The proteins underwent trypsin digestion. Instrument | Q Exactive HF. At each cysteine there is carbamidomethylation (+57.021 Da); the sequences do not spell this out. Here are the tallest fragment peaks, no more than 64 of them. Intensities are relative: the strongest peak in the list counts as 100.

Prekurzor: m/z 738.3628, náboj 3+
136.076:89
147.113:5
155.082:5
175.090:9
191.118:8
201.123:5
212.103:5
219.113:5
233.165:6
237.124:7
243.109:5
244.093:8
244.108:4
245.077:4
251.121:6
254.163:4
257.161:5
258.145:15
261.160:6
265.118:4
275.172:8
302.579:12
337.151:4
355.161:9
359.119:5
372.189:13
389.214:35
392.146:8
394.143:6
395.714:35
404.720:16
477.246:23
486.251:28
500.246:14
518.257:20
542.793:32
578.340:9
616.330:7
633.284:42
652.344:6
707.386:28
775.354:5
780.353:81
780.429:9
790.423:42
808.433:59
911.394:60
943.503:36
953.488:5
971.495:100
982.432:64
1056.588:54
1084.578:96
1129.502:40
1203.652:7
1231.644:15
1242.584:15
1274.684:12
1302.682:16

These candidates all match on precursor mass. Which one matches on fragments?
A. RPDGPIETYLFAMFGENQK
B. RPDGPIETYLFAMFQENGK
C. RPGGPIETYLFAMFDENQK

The peptide is RPGGPIETYLFAMFDENQK (C).

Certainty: confident, 99%
Peak labels:
m/z 136.076: imm Y
m/z 147.113: y_1
m/z 155.082: internal-PG
m/z 191.118: internal-FA-28
m/z 212.103: internal-PGG
m/z 219.113: internal-FA
m/z 233.165: internal-LF-28
m/z 237.124: internal-TY-28
m/z 243.109: internal-NQ
m/z 244.093: internal-EN
m/z 245.077: internal-DE
m/z 251.121: y_4-17^2
m/z 254.163: b_2
m/z 257.161: y_2-18
m/z 258.145: y_2-17
m/z 261.160: internal-LF
m/z 265.118: internal-TY
m/z 275.172: y_2
m/z 359.119: internal-DEN
m/z 372.189: y_3-17
m/z 389.214: y_3
m/z 392.146: internal-FDE
m/z 394.143: internal-MFD
m/z 395.714: b_8-18^2
m/z 404.720: b_8^2
m/z 477.246: b_9-18^2
m/z 486.251: b_9^2
m/z 500.246: y_4-18
m/z 518.257: y_4
m/z 542.793: b_10^2
m/z 578.340: b_6
m/z 616.330: b_11^2
m/z 633.284: y_5
m/z 707.386: b_7
m/z 780.353: y_6
m/z 790.423: b_8-18
m/z 808.433: b_8
m/z 911.394: y_7
m/z 943.503: a_9
m/z 953.488: b_9-18
m/z 971.495: b_9
m/z 982.432: y_8
m/z 1056.588: a_10
m/z 1084.578: b_10
m/z 1129.502: y_9
m/z 1203.652: a_11
m/z 1231.644: b_11
m/z 1242.584: y_10
m/z 1274.684: a_12
m/z 1302.682: b_12